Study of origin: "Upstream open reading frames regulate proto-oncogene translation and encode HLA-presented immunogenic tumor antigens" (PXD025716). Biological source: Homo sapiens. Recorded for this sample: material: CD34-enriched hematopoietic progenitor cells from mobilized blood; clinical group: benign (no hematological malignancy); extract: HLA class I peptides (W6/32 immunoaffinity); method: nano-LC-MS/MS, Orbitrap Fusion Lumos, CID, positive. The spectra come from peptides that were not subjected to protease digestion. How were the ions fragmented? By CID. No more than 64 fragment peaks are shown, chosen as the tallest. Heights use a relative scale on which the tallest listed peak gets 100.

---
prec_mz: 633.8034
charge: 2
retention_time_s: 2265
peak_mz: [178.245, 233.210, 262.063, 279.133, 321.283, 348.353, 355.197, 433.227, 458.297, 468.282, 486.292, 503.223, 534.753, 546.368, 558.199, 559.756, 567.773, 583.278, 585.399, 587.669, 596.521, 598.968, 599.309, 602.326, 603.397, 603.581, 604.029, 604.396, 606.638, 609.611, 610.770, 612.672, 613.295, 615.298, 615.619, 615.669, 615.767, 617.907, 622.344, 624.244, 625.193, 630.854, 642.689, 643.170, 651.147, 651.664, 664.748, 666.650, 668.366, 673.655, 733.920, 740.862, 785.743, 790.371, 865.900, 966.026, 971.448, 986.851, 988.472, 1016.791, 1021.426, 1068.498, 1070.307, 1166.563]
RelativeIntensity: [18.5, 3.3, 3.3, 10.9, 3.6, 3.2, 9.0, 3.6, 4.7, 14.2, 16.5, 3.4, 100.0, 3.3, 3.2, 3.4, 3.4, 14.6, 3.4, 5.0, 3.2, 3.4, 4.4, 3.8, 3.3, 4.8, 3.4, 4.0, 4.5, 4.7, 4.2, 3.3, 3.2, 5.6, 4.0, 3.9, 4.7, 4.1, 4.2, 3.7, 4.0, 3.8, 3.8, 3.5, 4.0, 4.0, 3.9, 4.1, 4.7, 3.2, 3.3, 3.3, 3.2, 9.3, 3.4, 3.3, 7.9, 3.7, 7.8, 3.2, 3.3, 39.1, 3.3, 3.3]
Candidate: TPPPIEESHPY
Certainty: confident, 99%
Alternative assignments: -
Error: -0.5 ppm
Bonds covered: 5 of 10
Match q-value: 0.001
Protein match: Bisphosphoglycerate mutase (BPGM, P07738)
Organism: Homo sapiens
Measured neutral mass: 1265.592 Da
Residues the ladder does not order: P4-E7, S8-H9, P10-Y11
Peak identities: {"279.133": "y2", "503.223": "y4", "534.753": "y9^2", "583.278": "y10^2", "971.448": "y8", "988.472": "b9", "1068.498": "y9"}